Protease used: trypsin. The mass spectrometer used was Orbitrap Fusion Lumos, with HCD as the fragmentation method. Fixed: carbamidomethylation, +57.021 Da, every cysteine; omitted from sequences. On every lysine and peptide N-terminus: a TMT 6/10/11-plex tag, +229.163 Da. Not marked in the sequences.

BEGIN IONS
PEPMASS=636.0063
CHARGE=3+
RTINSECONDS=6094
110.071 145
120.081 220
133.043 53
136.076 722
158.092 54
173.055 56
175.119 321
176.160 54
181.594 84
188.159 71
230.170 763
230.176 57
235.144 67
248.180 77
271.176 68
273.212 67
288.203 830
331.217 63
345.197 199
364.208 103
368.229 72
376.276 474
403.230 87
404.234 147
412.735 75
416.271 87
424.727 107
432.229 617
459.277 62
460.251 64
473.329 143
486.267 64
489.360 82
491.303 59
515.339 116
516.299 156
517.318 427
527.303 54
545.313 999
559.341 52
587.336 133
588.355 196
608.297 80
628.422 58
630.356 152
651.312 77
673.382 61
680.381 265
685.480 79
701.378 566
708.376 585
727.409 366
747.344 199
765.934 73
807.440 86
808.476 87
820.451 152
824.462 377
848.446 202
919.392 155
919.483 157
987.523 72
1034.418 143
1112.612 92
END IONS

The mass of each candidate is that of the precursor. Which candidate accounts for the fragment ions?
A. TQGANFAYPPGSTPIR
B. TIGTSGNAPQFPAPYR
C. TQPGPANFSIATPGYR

A, TQGANFAYPPGSTPIR. Matched b and y ions: 15 for A, 2 for B and 3 for C.

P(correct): 99%
Annotated peaks: {"288.203": "y(2)", "230.170": "intact tag", "136.076": "immonium Y", "701.378": "b(5)", "824.462": "y(8)", "727.409": "y(7)", "175.119": "y(1)", "120.081": "immonium F", "848.446": "b(6)", "919.483": "b(7)", "516.299": "b(3)", "630.356": "y(6)", "820.451": "a(6)", "587.336": "b(4)", "364.208": "y(7)++", "807.440": "y(8)-NH3", "412.735": "y(8)++", "987.523": "y(9)", "368.229": "y(3)-NH3", "271.176": "y(2)-NH3", "235.144": "y(4)-NH3++", "331.217": "b(1)", "459.277": "b(2)", "673.382": "a(5)", "158.092": "y(1)-NH3", "559.341": "a(4)"}
Further peaks fit a co-eluting peptide: DSLYVDGDCTM(ox)DIR, charge 3, m/z 635.62; its peaks: y(3) 403.230, b(2) 432.229, b(3) 545.313, y(5) 651.312, b(4) 708.376